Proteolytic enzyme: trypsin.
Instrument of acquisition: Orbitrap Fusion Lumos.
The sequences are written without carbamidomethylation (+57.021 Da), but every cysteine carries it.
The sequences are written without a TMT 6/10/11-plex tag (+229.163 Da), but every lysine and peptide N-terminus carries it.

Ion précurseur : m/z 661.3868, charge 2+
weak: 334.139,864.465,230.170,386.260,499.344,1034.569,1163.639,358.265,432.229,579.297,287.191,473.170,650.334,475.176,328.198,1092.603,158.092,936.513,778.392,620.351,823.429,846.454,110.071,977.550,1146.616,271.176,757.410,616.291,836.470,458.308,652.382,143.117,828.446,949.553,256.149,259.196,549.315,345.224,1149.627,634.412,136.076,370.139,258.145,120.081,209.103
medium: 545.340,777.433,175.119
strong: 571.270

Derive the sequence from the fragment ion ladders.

The precursor ion (m/z 661.3868, charge 2+) has a neutral mass of 1320.759 Da.

y series, C-terminal end first, starting from the mass of water plus a proton (19.018):
y1 175.119: +156.101 = R
y3 345.224: +170.105 = tentatively A + V, or G + L/I, order unknown
y4 458.308: +113.084 = L/I
y5 545.340: +87.032 = S
y7 823.429: +278.089 = tentatively D + Y, or F + M, or M + M(+15.99), order unknown
y8 936.513: +113.084 = L/I
From the last y ion up to MH+: 385.25 = tentatively R, or G + V, after taking off the terminal +229.16, order unknown

b series, read from the N-terminus, starting from a proton (1.007):
b1 287.191: +286.184 = G with the terminal +229.16
b2 386.260: +99.069 = V
b3 499.344: +113.084 = L/I
b5 777.433: +278.089 = tentatively D + Y, or F + M, or M + M(+15.99), order unknown
b6 864.465: +87.032 = S
b7 977.550: +113.085 = L/I
b8 1034.569: +57.019 = G
(MH+ - H2O) less the final b ion: 269.19 = tentatively L/I + R, order unknown

Joining the ladders at b 1034.569 and y 175.119: 113.09 = L/I

So far the sequence reads GVL<gap 278.089>SLGLR, with masses in place of the unread parts. Mass does not tell L from I, so L stands for either.

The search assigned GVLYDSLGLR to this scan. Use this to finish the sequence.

Gap 278.089 -> YD (278.090)
Its calculated mass is 1320.760 Da, and the precursor gives 1320.759.

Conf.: firm, 99%
Peak assignments: 545.340: y5, 777.433: b5, 175.119: y1, 864.465: b6, 230.170: tag ion, 386.260: b2, 499.344: b3, 1034.569: b8, 358.265: a2, 287.191: b1, 328.198: y3-NH3, 158.092: y1-NH3, 936.513: y8, 823.429: y7, 846.454: b6-H2O, 977.550: b7, 271.176: y2-NH3, 836.470: a6, 458.308: y4, 652.382: prec-H2O++, 949.553: a7, 259.196: a1, 345.224: y3, 136.076: Y immonium, 258.145: SLG internal